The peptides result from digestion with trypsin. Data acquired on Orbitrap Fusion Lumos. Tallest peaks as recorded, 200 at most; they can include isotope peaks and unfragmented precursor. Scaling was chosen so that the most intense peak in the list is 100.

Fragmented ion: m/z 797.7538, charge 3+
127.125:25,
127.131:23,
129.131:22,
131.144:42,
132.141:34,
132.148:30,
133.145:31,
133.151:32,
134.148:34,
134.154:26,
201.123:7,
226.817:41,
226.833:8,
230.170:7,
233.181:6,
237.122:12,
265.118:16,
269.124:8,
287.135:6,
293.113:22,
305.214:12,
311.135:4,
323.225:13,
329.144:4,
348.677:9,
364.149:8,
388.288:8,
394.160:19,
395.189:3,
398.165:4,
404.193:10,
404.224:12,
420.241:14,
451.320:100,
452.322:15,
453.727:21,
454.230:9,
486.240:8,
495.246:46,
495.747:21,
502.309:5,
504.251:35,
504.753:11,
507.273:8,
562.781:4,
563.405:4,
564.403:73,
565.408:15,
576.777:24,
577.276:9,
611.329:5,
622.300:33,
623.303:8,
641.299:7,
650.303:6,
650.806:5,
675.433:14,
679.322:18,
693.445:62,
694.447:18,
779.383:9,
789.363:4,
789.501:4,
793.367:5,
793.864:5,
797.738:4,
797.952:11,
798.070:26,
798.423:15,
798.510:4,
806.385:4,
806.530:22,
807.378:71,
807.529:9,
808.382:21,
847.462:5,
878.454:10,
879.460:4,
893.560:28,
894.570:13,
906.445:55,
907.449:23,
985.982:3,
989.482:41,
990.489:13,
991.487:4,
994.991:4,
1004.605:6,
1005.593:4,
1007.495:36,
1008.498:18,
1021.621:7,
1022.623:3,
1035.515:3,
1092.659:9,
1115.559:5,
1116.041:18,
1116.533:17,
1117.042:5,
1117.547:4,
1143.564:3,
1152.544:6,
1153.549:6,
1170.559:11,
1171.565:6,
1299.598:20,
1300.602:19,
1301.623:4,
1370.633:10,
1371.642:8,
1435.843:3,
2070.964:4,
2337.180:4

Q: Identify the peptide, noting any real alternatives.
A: (tmtpro)-DSN(deam)GQVTYEAQSLELK(tmtpro), 0.99

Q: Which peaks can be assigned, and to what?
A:
m/z 451.32: y1 +K(tmtpro)
m/z 564.40: y2 +L
m/z 693.45: y3 +E
m/z 806.53: y4 +L
m/z 893.56: y5 +S
m/z 1021.62: y6 +Q
m/z 1092.66: y7 +A
m/z 420.24: b1 +(tmtpro)-D
m/z 507.27: b2 +S
m/z 622.30: b3 +N(deam)
m/z 679.32: b4 +G
m/z 807.38: b5 +Q
m/z 906.45: b6 +V
m/z 1007.50: b7 +T
m/z 1170.56: b8 +Y
m/z 1299.60: b9 +E
m/z 1370.63: b10 +A
m/z 675.43: y3-H2O
m/z 789.50: y4-NH3
m/z 502.31: y6-H2O++
m/z 789.36: b5-H2O
m/z 989.48: b7-H2O
m/z 1152.54: b8-H2O
m/z 779.38: a5
m/z 878.45: a6
m/z 201.12: VT internal
m/z 237.12: TY-CO internal
m/z 265.12: TY internal
m/z 269.12: AQS-H2O internal
m/z 287.14: AQS internal
m/z 293.11: YE internal
m/z 311.14: EAQ-H2O internal
m/z 329.14: EAQ internal
m/z 364.15: YEA internal
m/z 394.16: TYE internal
m/z 305.21: intact tag
m/z 127.13: reporter ion
m/z 127.13: reporter ion
m/z 129.13: reporter ion
m/z 131.14: reporter ion
m/z 132.14: reporter ion
m/z 132.15: reporter ion
m/z 133.15: reporter ion
m/z 133.15: reporter ion
m/z 134.15: reporter ion
m/z 134.15: reporter ion
m/z 452.32: y1 isotope
m/z 565.41: y2 isotope
m/z 623.30: b3 isotope
m/z 694.45: y3 isotope
m/z 807.53: y4 isotope
m/z 808.38: b5 isotope
m/z 879.46: a6 isotope
m/z 894.57: y5 isotope
m/z 907.45: b6 isotope
m/z 990.49: b7-H2O isotope
m/z 991.49: b7-H2O 2nd isotope
m/z 1008.50: b7 isotope
m/z 1022.62: y6 isotope
m/z 1153.55: b8-H2O isotope
m/z 1171.57: b8 isotope
m/z 1300.60: b9 isotope
m/z 1371.64: b10 isotope